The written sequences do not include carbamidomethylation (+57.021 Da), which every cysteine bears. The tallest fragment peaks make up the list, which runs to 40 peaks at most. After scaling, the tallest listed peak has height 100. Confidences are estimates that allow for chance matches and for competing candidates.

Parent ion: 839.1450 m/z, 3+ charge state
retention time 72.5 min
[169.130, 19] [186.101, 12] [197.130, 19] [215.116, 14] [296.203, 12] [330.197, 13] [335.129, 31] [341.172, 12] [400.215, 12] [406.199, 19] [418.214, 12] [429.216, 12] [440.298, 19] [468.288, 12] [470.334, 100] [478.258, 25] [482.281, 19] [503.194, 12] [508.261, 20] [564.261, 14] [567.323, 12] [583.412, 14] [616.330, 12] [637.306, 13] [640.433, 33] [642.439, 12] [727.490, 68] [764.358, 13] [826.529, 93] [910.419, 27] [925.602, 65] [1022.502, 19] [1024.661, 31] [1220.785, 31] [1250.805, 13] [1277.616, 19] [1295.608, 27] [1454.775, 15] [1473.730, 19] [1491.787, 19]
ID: YGNVFSLELGQSPVVVVSGLPLIK, probability 90%
Calculated mass: 2514.4098 Da
Intensity explained: 52%
Cleavages seen: 9 of 23
Species: Mus musculus
Order taken from the database: Y1-N3, V4-E8, L9-S12, P13-V14, V17-S18, P21-K24
Peak annotations:
470.334  y4
826.529  y8
925.602  y9
640.433  y6
1024.661  y10
1220.785  y12
335.129  b3
910.419  b8
1295.608  b12
1277.616  b12-H2O
1473.730  b14-H2O
583.412  y5
764.358  b7-NH3

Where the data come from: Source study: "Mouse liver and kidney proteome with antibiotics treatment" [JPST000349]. The sample originates from Mus musculus. The sample was digested using trypsin. For these measurements the instrument was TripleTOF 5600.